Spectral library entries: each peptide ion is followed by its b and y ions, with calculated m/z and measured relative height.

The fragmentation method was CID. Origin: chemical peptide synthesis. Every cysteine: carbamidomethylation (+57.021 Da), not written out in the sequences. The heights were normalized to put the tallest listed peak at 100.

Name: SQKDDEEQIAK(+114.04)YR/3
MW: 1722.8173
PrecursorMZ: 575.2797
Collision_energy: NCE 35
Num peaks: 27
175.119 2 y1+
216.098 5 b2+
290.664 1 y3++
326.182 11 y4++
338.182 22 y2+
344.193 4 b3+
382.724 11 y5++
416.670 9 b7++
446.754 3 y6++
459.220 3 b4+
480.699 34 b8++
511.275 3 y7++
537.241 41 b9++
580.320 19 y3+
633.310 2 y9++
651.357 100 y4+
690.823 2 y10++
693.828 13 b11++
703.289 8 b6+
754.871 10 y11++
764.441 28 y5+
775.360 7 b12++
832.332 9 b7+
892.500 3 y6+
960.391 25 b8+
1073.475 4 b9+
1144.512 2 b10+

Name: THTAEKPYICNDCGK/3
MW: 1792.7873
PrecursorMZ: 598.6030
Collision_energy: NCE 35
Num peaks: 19
239.114 28 b2+
240.100 5 y4++
340.162 4 b3+
364.165 15 y3+
515.210 2 y8++
521.272 2 b9++
540.241 2 b5+
563.736 7 y9++
593.235 100 y5+
627.784 5 y10++
668.336 1 b6+
692.305 3 y11++
715.822 6 b12++
727.824 34 y12++
753.265 9 y6+
778.348 98 y13++
824.348 3 b14++
866.349 4 y7+
1126.466 8 y9+

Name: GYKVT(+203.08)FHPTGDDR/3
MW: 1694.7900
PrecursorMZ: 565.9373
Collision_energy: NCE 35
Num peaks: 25
175.119 16 y1+
203.090 2 y3++
221.092 2 b2+
231.601 1 y4++
290.146 100 y2+
330.651 34 y6++
349.187 6 b3+
399.180 7 y7++
405.173 2 y3+
448.255 25 b4+
450.229 6 b6++
462.194 4 y4+
472.715 5 y8++
518.759 2 b7++
617.809 2 b9++
624.778 22 y9++
646.320 1 b10++
660.295 68 y6+
674.312 58 y10++
703.833 50 b11++
738.360 80 y11++
761.346 11 b12++
797.354 9 y7+
944.422 5 y8+
1347.618 1 y10+